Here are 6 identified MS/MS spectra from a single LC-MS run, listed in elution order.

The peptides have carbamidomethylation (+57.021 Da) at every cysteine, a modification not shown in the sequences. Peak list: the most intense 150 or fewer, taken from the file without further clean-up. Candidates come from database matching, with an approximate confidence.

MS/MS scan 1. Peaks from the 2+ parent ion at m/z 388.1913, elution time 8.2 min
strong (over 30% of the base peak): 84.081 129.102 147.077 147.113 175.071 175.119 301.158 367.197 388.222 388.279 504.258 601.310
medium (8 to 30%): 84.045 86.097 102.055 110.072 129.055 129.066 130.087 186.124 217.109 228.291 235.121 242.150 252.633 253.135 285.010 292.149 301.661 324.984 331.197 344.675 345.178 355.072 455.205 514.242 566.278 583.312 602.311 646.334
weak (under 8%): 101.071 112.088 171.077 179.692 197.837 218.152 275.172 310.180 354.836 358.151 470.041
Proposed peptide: SSPHGYK 0.99
What each peak is:
84.08	K-NH3 immonium
110.07	H immonium
129.10	y1-H2O
130.09	y1-NH3
147.08	a2
147.11	y1
175.07	b2
235.12	internal PH
252.63	y4++
253.14	y4++ isotope
301.16	y5++
301.66	y5++ isotope
310.18	y2
344.68	y6++
345.18	y6++ isotope
358.15	internal HGY
367.20	y3
455.21	internal PHGY
504.26	y4
601.31	y5
602.31	y5 isotope

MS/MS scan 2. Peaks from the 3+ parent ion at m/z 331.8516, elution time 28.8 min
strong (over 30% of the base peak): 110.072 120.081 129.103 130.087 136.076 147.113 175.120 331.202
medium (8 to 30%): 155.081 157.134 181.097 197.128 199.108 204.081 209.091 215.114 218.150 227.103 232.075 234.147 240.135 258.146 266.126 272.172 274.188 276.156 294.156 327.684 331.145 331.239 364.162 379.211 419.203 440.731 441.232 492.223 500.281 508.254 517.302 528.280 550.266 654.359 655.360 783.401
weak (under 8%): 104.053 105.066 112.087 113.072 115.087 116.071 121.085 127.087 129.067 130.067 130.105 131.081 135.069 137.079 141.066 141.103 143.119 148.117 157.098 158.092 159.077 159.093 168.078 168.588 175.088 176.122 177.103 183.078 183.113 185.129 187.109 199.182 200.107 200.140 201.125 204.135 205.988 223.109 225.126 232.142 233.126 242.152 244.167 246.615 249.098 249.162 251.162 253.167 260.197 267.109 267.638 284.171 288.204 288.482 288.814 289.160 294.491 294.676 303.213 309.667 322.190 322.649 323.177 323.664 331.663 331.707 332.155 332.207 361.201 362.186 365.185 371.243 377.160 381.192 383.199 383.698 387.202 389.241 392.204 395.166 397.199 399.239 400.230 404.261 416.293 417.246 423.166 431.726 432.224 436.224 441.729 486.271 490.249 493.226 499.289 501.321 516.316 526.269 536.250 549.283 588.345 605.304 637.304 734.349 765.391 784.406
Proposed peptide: LPEHQLEK 0.99
What each peak is:
110.07	H immonium
129.10	y1-H2O
130.07	y2-NH3++
130.09	y1-NH3
130.11	y1-H2O isotope
147.11	y1
148.12	y1 isotope
258.15	y2-H2O
276.16	y2
294.16	y7+++
294.49	y7+++ isotope
327.68	y5++
364.16	internal PEH
377.16	internal EHQ-H2O
379.21	internal HQL
383.20	y6-H2O++
383.70	y6-H2O++ isotope
389.24	y3
392.20	y6++
395.17	internal EHQ
431.73	y7-H2O++
440.73	y7++
441.23	y7++ isotope
492.22	internal PEHQ
493.23	internal PEHQ isotope
499.29	y4-H2O
508.25	internal EHQL
517.30	y4
605.30	b5
654.36	y5
655.36	y5 isotope
734.35	internal PEHQLE
765.39	y6-H2O
783.40	y6
784.41	y6 isotope

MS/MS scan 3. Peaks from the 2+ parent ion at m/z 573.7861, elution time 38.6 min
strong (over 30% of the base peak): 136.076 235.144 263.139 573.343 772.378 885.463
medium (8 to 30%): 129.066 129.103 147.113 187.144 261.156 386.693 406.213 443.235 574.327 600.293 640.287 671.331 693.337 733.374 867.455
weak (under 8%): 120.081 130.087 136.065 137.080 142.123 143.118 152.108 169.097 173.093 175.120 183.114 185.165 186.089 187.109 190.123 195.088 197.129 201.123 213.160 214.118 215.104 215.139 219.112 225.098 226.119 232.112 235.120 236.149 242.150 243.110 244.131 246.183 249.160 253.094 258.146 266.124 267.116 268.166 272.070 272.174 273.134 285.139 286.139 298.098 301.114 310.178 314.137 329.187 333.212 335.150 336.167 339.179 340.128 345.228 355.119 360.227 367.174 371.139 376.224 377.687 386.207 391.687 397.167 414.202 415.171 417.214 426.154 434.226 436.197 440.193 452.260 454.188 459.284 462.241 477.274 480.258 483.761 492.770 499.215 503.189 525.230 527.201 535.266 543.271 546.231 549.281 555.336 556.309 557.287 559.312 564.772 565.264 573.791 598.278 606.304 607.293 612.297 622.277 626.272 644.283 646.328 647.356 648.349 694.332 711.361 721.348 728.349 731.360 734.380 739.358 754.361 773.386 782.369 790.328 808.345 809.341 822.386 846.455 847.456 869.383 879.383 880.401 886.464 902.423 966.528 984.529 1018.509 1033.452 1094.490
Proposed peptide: GAGDISSPESVK 0.90
What each peak is:
129.07	b2
129.10	y1-H2O
130.09	y1-NH3
147.11	y1
186.09	b3
246.18	y2
301.11	b4
333.21	y3
386.21	a5
414.20	b5
559.31	y5
733.37	y7
734.38	y7 isotope
846.46	y8
847.46	y8 isotope
1018.51	y10
Probably co-isolated: YVLTAGHCVK, 2+, precursor 574.30. Ions: b2 263.14, b3 376.22, y3 406.21, b4 477.27, y4 543.27, y5 600.29, y6 671.33, y7 772.38, y8 885.46, b8 902.42, y9 984.53

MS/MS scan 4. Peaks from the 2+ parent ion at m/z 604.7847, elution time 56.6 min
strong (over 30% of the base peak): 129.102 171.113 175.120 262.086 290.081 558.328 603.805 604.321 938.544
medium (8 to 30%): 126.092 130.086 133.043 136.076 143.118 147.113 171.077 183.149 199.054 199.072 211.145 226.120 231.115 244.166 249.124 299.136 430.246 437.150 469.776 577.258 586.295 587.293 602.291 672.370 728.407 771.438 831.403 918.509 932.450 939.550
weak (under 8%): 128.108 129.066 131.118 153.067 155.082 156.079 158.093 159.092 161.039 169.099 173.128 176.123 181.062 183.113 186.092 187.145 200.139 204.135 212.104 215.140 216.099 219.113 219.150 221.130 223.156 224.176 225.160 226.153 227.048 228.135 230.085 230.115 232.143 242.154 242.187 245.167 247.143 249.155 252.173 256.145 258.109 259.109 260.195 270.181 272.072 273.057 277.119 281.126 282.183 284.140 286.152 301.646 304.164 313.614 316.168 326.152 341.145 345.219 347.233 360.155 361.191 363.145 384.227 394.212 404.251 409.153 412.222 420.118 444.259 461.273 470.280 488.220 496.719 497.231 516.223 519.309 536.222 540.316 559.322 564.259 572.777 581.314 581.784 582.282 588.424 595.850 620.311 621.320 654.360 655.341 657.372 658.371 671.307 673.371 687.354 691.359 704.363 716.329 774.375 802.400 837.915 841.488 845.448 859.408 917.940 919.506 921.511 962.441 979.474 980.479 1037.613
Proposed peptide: EFTGSQEWPK 0.90
What each peak is:
129.10	y1-H2O
130.09	y1-NH3
147.11	y1
159.09	W immonium
226.15	y2-H2O
244.17	y2
245.17	y2 isotope
249.12	a2
259.11	b2-H2O
277.12	b2
360.16	b3-H2O
430.25	y3
687.35	y5
774.38	y6
831.40	y7
932.45	y8

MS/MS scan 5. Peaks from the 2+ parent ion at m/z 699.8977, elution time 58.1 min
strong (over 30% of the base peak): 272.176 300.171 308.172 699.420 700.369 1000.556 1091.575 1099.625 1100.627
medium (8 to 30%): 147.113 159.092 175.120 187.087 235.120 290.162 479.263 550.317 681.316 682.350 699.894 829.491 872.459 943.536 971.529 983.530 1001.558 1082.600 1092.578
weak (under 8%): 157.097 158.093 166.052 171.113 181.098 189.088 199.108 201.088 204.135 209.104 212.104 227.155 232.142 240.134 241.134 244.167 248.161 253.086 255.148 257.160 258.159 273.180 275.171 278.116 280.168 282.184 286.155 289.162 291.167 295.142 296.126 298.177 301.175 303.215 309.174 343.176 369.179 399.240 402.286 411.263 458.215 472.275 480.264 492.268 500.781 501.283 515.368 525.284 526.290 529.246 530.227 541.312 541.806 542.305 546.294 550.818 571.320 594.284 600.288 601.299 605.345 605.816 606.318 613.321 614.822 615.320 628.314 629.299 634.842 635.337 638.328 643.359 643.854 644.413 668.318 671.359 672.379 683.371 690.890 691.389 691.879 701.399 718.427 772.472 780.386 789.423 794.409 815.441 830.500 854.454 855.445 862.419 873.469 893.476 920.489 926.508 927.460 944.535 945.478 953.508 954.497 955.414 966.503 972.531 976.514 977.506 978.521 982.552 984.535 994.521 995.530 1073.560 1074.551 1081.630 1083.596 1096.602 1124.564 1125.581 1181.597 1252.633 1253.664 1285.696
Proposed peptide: LWVGNGQEIVRK 0.99
What each peak is:
147.11	y1
157.10	internal VG
159.09	W immonium
258.16	internal WV-CO
272.18	a2
273.18	a2 isotope
286.16	internal WV
300.17	b2
301.18	b2 isotope
303.22	y2
343.18	internal WVG
399.24	b3
402.29	y3
472.28	y8++
492.27	y9-NH3++
500.78	y9++
501.28	y9++ isotope
515.37	y4
541.31	y10-H2O++
541.81	y10-NH3++
542.31	y10-NH3++ isotope
550.32	y10++
550.82	y10++ isotope
634.84	y11-NH3++
643.36	y11++
644.41	y5
690.89	prec-H2O++
691.39	prec-NH3++
699.89	prec++
772.47	y6
829.49	y7
830.50	y7 isotope
926.51	y8-NH3
943.54	y8
944.54	y8 isotope
982.55	y9-H2O
983.53	y9-NH3
984.54	y9-NH3 isotope
1000.56	y9
1001.56	y9 isotope
1082.60	y10-NH3
1083.60	y10-NH3 isotope
1099.63	y10
1100.63	y10 isotope
1285.70	y11
Probably co-isolated: GIHPTVISDGFQK, 2+, precursor 699.87. Ions: b2 171.11, y2 275.17, b3 308.17, y4 479.26, b6 605.35, b7 718.43, y7 794.41, y8 893.48, b9 920.49, b10 977.51, y9 994.52, y10 1091.58, b12 1252.63

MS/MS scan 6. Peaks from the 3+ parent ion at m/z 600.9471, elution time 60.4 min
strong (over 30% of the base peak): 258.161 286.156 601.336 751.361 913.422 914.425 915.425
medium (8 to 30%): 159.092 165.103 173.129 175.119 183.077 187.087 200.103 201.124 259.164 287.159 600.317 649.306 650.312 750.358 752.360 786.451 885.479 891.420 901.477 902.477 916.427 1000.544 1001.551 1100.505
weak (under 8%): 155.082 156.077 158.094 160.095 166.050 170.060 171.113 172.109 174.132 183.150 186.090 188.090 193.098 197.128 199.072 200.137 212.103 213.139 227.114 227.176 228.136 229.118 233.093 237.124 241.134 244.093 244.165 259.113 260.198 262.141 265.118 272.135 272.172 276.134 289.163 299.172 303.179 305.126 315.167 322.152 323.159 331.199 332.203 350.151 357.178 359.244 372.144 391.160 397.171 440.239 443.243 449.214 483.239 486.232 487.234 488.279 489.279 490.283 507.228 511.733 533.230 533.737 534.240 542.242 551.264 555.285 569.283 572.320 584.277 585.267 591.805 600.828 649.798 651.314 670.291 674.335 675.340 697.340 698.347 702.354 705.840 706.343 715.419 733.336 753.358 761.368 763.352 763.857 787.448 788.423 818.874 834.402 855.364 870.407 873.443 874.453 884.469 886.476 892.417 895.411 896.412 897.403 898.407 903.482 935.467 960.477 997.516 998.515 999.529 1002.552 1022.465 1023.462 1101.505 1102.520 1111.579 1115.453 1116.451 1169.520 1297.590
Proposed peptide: FQDIGAFMGHQEHQR 0.99
What each peak is:
158.09	y1-NH3
175.12	y1
259.11	b2-NH3
276.13	b2
286.16	y2-NH3
287.16	y2-NH3 isotope
303.18	y2
391.16	b3
440.24	y3
486.23	b4-H2O
511.73	y8++
551.26	y4-H2O
569.28	y4
585.27	y9++
649.31	y11++
697.34	y5
698.35	y5 isotope
705.84	y12++
761.37	b7-H2O
763.35	y13++
763.86	y13++ isotope
818.87	y14-NH3++
834.40	y6
891.42	y7
892.42	y7 isotope
1022.47	y8
1023.46	y8 isotope
1169.52	y9
1297.59	y11
Probably co-isolated: SINPLDEVPSK, 2+, precursor 599.82. Ions: b2 201.12, b3 315.17, y3 331.20, y6 674.34, y8 884.47, y9 998.52

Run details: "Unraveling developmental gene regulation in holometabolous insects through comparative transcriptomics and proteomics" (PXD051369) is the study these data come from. The biological source of the sample is Bombyx mori. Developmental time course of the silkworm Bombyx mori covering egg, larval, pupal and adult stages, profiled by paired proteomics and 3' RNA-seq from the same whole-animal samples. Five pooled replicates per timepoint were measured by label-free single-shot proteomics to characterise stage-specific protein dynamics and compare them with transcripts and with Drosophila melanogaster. Proteolytic enzyme: trypsin. Instrument = Orbitrap Exploris 480; fragmentation = HCD.